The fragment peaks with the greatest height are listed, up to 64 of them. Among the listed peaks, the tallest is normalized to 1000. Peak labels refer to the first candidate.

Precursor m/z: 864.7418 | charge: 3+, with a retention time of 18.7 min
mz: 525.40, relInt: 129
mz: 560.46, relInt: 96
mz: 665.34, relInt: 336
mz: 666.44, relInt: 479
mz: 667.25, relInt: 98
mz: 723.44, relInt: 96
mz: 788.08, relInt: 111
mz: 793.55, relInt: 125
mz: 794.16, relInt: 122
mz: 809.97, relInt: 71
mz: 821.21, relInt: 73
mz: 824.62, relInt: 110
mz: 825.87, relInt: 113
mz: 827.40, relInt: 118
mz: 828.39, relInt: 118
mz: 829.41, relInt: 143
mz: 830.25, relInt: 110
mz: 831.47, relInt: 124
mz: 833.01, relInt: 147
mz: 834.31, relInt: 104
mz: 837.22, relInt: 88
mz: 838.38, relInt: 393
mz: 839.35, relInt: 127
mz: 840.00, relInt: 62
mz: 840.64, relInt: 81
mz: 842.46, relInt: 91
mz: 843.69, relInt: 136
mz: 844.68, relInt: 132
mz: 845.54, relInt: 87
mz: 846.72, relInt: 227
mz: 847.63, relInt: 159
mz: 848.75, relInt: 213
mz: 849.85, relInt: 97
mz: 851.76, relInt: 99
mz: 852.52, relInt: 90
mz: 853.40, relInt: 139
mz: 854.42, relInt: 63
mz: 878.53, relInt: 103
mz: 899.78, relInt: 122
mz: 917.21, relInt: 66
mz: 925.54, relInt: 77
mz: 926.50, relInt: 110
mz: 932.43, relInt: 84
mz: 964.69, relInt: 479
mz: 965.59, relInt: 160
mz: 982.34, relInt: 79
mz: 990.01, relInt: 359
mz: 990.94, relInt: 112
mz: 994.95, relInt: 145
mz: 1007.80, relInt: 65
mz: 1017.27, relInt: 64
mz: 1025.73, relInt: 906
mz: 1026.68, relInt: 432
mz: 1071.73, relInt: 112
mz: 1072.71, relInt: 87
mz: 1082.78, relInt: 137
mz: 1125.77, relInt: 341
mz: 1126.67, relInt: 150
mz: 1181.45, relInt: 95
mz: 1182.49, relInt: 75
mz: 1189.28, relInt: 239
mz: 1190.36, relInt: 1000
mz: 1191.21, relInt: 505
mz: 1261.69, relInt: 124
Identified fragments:
ion	m/z
y(7)+	665.34
y(9)+ +NV	878.53
y(11)++ +LK	560.46
y(13)++ +PD	666.44
y(14)++ +N	723.44
y(15)++ +E	788.08
y(17)++ +QM(+15.99)	925.54
y(18)++ +E	990.01
y(19)++ +A	1025.73
y(21)++ +SI	1125.77
y(22)++ +E	1190.36
b(11)+	1261.69
b(17)++	964.69
b(8)-H2O+	853.40
Proposed sequence: NVESIAEQM(+15.99)ENPDLKNVGSSTGEK (prob. 0.90)
Formula: C105H174N30O44S
Monoisotopic mass: 2591.2021 Da
Precursor error: +0.6 ppm
Cleavages seen: 11 of 23
Measured neutral mass: 2591.204 Da
Residues whose order the peaks leave open: N1-V2, S4-I5, Q8-M9, P12-D13, L14-K15, N16-V17, G18-K24

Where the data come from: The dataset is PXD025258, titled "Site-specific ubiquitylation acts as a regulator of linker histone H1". The protease used was trypsin. The data were collected using CID fragmentation. Fragment masses are of low resolution, good to about 0.5 m/z.